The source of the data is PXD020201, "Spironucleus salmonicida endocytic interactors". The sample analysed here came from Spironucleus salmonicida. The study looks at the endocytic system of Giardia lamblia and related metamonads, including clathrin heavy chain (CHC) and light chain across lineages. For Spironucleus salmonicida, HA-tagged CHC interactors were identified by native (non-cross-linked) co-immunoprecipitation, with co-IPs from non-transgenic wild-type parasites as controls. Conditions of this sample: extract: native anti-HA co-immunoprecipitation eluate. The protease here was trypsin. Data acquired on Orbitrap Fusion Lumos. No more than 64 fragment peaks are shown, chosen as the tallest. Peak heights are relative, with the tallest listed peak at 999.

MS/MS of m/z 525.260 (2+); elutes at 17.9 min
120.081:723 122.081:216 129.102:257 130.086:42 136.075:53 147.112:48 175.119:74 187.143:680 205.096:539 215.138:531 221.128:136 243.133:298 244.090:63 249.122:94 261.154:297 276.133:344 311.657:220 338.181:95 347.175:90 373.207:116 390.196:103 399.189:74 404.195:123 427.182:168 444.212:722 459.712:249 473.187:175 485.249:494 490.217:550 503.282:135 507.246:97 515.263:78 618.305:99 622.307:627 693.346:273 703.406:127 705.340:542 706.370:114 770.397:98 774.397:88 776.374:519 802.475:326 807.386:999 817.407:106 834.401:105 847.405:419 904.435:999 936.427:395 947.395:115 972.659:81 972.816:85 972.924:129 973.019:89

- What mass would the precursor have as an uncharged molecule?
  Taking the proton mass 1.00728 off the m/z and then multiplying by 2 gives 1048.505 Da.

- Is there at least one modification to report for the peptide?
  No.

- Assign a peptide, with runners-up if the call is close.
  LENAHFYR
Conf.: 99%

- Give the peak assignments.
  120.081 is imm. F | 136.075 is imm. Y | 175.119 is y1 | 215.138 is a2 | 243.133 is b2 | 311.657 is y4²⁺ | 338.181 is y2 | 347.175 is y5²⁺ | 404.195 is y6²⁺ | 459.712 is y7-H2O²⁺ | 485.249 is y3 | 622.307 is y4 | 693.346 is y5 | 807.386 is y6 | 936.427 is y7